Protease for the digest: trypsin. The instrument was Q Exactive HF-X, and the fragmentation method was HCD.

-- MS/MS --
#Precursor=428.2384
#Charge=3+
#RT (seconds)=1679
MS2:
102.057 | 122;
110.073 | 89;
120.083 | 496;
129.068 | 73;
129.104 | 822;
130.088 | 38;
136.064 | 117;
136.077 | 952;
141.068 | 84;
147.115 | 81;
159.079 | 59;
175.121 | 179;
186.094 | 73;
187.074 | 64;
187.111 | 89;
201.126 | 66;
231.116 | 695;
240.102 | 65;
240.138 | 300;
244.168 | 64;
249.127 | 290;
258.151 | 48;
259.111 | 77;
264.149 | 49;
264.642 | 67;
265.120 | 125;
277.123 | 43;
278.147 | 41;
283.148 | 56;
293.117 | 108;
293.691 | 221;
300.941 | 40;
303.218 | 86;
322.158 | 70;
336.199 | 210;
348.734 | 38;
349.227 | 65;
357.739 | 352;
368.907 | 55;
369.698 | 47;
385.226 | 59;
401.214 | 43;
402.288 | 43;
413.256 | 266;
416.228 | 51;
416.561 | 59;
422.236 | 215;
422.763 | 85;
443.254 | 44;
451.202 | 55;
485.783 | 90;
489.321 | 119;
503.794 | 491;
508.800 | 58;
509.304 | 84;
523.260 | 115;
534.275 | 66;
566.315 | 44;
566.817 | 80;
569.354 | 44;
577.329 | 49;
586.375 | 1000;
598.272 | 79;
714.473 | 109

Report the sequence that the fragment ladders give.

The 3+ precursor ion, m/z 428.2384, has neutral mass 1281.693 Da.

The y series is read from the C-terminus and starts from water plus a proton (19.018):
y1 175.121: +156.103 = R
y2 303.218: +128.097 = K
y3 402.288: +99.070 = V
y4 489.321: +87.033 = S
y5 586.375: +97.054 = P
y6 714.473: +128.098 = K
Step from the last y ion to MH+: 568.23 = residues not identified by this step

What the steps support is [568.23 Da]KPSVKR; they leave the rest open.

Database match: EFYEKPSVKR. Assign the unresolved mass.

EFYE weighs 568.217, for the gap of 568.23.
Peptide mass: 1281.672 Da (calculated).

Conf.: high
Ion assignments: [(586.375, "y5"), (136.077, "immonium Y"), (120.083, "immonium F"), (503.794, "y8++"), (357.739, "y6++"), (249.127, "a2"), (413.256, "y7-H2O++"), (293.691, "y5++"), (422.236, "parent-H2O+++"), (336.199, "y8+++"), (175.121, "y1"), (265.120, "int. YE-CO"), (102.057, "a1"), (489.321, "y4"), (714.473, "y6"), (293.117, "int. YE"), (187.111, "int. SV"), (303.218, "y2"), (259.111, "b2-H2O"), (349.227, "y6-NH3++"), (577.329, "y9++"), (277.123, "b2"), (402.288, "y3"), (348.734, "y6-H2O++")]